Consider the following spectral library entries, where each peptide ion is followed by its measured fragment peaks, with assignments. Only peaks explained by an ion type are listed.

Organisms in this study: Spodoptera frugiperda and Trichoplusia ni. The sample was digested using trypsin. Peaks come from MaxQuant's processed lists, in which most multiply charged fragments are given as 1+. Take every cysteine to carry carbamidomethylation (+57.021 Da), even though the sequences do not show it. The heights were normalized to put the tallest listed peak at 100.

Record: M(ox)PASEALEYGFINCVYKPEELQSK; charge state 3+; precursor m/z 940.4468
120.081 52 imm. F
129.102 37 y1-H2O
130.086 9 y1-NH3
136.076 25 imm. Y
147.113 14 y1
181.097 40 b2-CH4SO
185.129 10 internal-AL
200.139 12 internal-IN-CO
217.101 9 a2
228.134 25 internal-IN
234.145 32 y2
243.133 8 internal-LE
245.096 48 b2
252.135 28 b3-CH4SO
288.118 17 internal-ASE
292.166 10 internal-YK
314.171 10 internal-EAL
316.133 29 b3
339.165 9 b4-CH4SO
344.193 10 y3-H2O
345.177 13 y3-NH3
356.143 12 internal-PEE
362.203 12 y3
374.151 11 internal-NCV
403.164 8 b4
469.228 11 internal-PEEL
475.288 16 y4
539.246 8 b6-CH4SO
597.287 8 internal-PEELQ
603.243 9 b6
604.332 11 y5
781.371 8 b8-CH4SO
830.425 100 y7
845.373 12 b8
958.520 30 y8
1001.456 11 b10-CH4SO
1065.459 11 b10
1121.586 39 y9
1220.658 15 y10
1380.682 18 y11
1494.726 40 y12
1607.812 16 y13
1754.877 8 y14
1811.895 25 y15
1974.962 23 y16
2217.093 9 y18
Match confidence: 99%

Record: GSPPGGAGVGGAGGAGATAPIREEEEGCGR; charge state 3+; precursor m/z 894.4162
175.119 2 y1
212.103 1 internal-PGG
224.103 2 b3-H2O
252.134 1 internal-PPG
283.140 2 internal-PGGA
340.162 2 internal-PGGAG
380.193 2 internal-PPGGA
437.215 1 internal-PPGGAG
439.230 1 internal-PGGAGV
578.240 4 y5
707.278 1 y6
1314.573 2 y11-NH3
1331.599 1 y11
1631.740 1 y15
1759.802 1 y17
1816.822 5 y18
1887.857 3 y19
1944.879 6 y20
2001.901 27 y21
2100.969 5 y22
2157.992 13 y23
2229.032 4 y24
2286.049 5 y25
2343.073 10 y26
2422.114 2 y27-H2O
2440.126 38 y27
2450.118 1 b28
2519.167 2 y28-H2O
2537.177 100 y28
Match confidence: 99%

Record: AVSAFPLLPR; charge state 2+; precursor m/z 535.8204
120.081 28 imm. F
131.082 4 internal-SA-CO
143.118 66 a2
159.076 5 internal-SA
171.113 34 b2
175.119 11 y1
183.149 5 internal-PL-CO
199.180 76 internal-LL-CO
211.144 9 internal-PL
219.113 3 internal-AF
227.175 67 internal-LL
240.134 17 b3-H2O
255.145 14 y2-NH3
258.144 10 b3
272.172 13 y2
306.145 8 internal-SAF
311.171 12 b4-H2O
324.227 5 internal-PLL
368.231 3 y3-NH3
385.256 5 y3
498.340 5 y4
578.367 3 y5-NH3
595.393 100 y5
742.461 27 y6
813.498 12 y7
900.529 58 y8
Match confidence: 99%